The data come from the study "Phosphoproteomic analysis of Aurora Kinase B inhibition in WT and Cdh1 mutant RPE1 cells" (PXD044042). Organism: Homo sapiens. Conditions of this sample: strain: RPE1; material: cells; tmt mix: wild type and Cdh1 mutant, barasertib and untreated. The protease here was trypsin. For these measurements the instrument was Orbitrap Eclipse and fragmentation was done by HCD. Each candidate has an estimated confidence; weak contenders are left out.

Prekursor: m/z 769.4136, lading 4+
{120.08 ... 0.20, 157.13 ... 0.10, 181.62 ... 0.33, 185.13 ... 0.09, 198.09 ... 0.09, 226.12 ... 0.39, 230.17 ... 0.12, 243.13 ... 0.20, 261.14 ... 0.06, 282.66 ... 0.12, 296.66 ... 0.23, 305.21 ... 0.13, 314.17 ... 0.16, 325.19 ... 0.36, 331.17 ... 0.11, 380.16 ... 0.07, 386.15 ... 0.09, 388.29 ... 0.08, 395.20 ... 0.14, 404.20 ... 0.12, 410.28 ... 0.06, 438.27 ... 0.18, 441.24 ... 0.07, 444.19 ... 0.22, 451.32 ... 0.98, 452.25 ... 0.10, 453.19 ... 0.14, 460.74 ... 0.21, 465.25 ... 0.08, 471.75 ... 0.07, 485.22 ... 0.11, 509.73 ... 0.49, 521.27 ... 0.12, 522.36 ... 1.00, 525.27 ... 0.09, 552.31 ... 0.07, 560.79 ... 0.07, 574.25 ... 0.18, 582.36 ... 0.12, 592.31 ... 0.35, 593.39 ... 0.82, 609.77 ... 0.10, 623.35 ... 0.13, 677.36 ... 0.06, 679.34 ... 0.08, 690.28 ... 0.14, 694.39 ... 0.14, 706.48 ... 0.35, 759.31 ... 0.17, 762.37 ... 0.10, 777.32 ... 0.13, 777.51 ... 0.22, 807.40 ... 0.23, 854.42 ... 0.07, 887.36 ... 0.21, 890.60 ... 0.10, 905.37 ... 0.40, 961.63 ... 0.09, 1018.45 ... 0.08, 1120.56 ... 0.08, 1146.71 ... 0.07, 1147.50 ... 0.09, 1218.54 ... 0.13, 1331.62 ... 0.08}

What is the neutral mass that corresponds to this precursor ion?
3073.625 Da. Working: subtract the proton mass 1.00728 from the m/z, then multiply by 4.

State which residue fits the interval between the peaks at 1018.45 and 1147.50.
The interval measures 129.05 and matches glutamate (E), residue mass 129.04.

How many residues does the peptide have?
Residue count: 23.

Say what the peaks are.
451.32 -> y1 +K[+304.2071] | 522.36 -> y2 +A | 593.39 -> y3 +A | 706.48 -> y4 +L | 777.51 -> y5 +A | 890.60 -> y6 +L | 961.63 -> y7 +A | 1146.71 -> y9 +NA | 452.25 -> b1 +[+304.2071]-M[+15.9949] | 690.28 -> b3 +S[+79.9663]A | 777.32 -> b4 +S | 905.37 -> b5 +Q | 1018.45 -> b6 +L | 1147.50 -> b7 +E | 1218.54 -> b8 +A | 1331.62 -> b9 +L | 521.27 -> b2-H3PO4 | 592.31 -> b3-H3PO4 | 679.34 -> b4-H3PO4 | 759.31 -> b4-H2O | 807.40 -> b5-H3PO4 | 887.36 -> b5-H2O | 1120.56 -> b8-H3PO4 | 157.13 -> int AL-CO | 185.13 -> int AL | 226.12 -> int PQ | 243.13 -> int LE | 314.17 -> int LEA | 325.19 -> int PQV | 386.15 -> int C[+57.0215]PQ | 438.27 -> int PQVI | 485.22 -> int C[+57.0215]PQV | 552.31 -> int PQVIN | 623.35 -> int PQVINA | 305.21 -> intact tag

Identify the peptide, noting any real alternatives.
#1 [+304.2071]-M[+15.9949]S[+79.9663]ASQLEALC[+57.0215]PQVINAALALAAK[+304.2071], probability 99%